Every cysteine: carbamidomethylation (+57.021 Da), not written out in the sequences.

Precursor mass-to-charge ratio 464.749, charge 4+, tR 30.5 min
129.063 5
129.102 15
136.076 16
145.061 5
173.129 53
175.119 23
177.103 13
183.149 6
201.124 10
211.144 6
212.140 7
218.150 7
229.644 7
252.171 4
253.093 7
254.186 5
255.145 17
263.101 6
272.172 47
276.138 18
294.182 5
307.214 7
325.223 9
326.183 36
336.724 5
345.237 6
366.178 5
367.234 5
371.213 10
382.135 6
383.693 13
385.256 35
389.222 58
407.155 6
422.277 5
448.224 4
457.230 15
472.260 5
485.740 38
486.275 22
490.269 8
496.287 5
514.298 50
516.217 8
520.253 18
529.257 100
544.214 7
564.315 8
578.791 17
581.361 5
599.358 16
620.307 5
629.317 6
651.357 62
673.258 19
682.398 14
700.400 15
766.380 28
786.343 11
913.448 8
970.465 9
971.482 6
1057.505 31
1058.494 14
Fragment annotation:
175.119 y1
272.172 y2
385.256 y3
514.298 y4
651.357 y5
326.183 y5^2
766.380 y6
383.693 y6^2
913.448 y7
457.230 y7^2
970.465 y8
485.740 y8^2
1057.505 y9
529.257 y9^2
578.791 y10^2
629.317 y11^2
276.138 b2
389.222 b3
486.275 b4
599.358 b5
700.400 b6
255.145 y2-NH3
496.287 y4-H2O
520.253 y9-H2O^2
620.307 y11-H2O^2
212.140 b2-CH4SO
325.223 b3-CH4SO
371.213 b3-H2O
422.277 b4-CH4SO
682.398 b6-H2O
145.061 int SG
173.129 int TV-CO
183.149 int LP-CO
201.124 int TV
211.144 int LP
253.093 int DH
263.101 int FD
382.135 int DHE
407.155 int SGFD
Proposed peptides: {"M(+15.99)KLPLTVSGFDHEIPR": "firm, 99%"}
Modifications: oxidation on M1 | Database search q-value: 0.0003 | Source protein: Protein-L-isoaspartate(D-aspartate) O-methyltransferase (M513_09085, A0A085N5I0) | Residues: 340-355 | Protein's organism: Trichuris suis | Residues the ladder does not order: M1-K2

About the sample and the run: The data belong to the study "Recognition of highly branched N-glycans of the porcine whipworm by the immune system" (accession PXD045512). The analysed material came from Trichuris suis. The proteins had been digested by trypsin. Instrument: Q Exactive.